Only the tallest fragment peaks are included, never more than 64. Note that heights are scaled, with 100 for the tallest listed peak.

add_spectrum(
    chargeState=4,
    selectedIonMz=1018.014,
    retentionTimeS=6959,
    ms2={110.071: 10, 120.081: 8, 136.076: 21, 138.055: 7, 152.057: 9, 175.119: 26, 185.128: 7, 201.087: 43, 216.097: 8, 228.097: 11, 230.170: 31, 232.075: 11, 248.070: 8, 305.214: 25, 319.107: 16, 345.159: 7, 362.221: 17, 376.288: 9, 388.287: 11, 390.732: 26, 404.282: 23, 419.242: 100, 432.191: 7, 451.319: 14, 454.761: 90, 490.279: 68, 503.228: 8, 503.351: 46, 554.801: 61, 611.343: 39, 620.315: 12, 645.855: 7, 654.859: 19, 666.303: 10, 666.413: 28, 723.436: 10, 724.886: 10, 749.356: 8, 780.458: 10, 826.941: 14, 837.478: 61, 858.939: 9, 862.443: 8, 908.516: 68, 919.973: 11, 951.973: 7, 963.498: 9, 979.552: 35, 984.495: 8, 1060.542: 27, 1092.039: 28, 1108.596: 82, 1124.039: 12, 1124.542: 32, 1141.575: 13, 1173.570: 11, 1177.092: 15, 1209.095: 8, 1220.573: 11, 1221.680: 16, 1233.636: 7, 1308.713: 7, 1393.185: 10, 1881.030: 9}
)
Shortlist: {"[TMTpro]-VVYGGGAAEISC[Carbamidomethyl]ALAVSQEADK[TMTpro]C[Carbamidomethyl]PTLEQYAM[Oxidation]R": 0.99}
Modifications: a TMTpro tag on the N-terminus, carbamidomethylation on C12, a TMTpro tag on K22, carbamidomethylation on C23 and oxidation on M31 | Calculated monoisotopic mass: 4068.0252 Da | Explained intensity: 52% | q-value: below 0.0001 | Organism: Homo sapiens | Measured neutral mass: 4068.027 Da
Peak labels:
  136.076 imm(Y)
  175.119 y1
  305.214 cleaved tag
  319.107 int SC[Carbamidomethyl]A
  345.159 int C[Carbamidomethyl]AL
  376.288 a1
  404.282 b1
  432.191 int ISC[Carbamidomethyl]A
  503.351 b2
  620.315 y5-CH4SO
  666.413 b3
  723.436 b4
  749.356 y6-CH4SO
  780.458 b5
  826.941 y11-CH4SO++
  837.478 b6
  858.939 y11++
  862.443 y7-CH4SO
  908.516 b7
  919.973 y13-CH4SO++
  951.973 y13++
  979.552 b8
  1060.542 y9-CH4SO
  1092.039 y16-CH4SO++
  1108.596 b9
  1124.039 y16++
  1124.542 y9
  1141.575 y17-CH4SO++
  1173.570 y17++
  1177.092 y18-CH4SO++
  1209.095 y18++
  1220.573 y10-CH4SO
  1221.680 b10
  1308.713 b11

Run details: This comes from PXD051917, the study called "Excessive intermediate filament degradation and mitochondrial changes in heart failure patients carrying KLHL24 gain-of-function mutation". In terms of species, the sample is from Homo sapiens. The protease used was trypsin. Instrument: Orbitrap Exploris 480 (fragmentation by HCD).